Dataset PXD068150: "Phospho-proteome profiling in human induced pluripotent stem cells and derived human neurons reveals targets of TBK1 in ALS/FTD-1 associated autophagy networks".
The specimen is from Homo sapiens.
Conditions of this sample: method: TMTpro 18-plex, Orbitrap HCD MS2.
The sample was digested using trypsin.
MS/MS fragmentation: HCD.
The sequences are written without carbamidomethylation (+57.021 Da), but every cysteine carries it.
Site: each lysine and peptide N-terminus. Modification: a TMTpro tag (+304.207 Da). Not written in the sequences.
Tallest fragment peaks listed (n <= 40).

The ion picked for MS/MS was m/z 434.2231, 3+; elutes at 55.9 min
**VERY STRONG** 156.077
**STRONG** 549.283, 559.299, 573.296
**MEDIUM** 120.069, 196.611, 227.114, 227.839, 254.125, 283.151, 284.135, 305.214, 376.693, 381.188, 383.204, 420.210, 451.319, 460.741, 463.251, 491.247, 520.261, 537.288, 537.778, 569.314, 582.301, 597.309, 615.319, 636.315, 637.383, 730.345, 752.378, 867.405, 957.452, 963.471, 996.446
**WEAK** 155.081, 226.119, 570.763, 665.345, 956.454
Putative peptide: EDSQRPGAH (prob. 99%)
PTMs: only the fixed ones
Chemical formula: C47[13C]7H86N16[15N]2O19
Precursor error: -1.3 ppm
Matched intensity: 59%
Observed mass: 1299.647 Da
Fragment assignments:
mz,ion
155.081,internal-PG
156.077,y1
226.119,internal-PGA
227.114,y2
284.135,y3
305.214,whole tag
376.693,y7(2+)
381.188,y4
460.741,b5(2+)
520.261,y5-NH3
537.288,y5
537.778,b7(2+)
549.283,b2
573.296,b8(2+)
636.315,b3
665.345,y6
752.378,y7
867.405,y8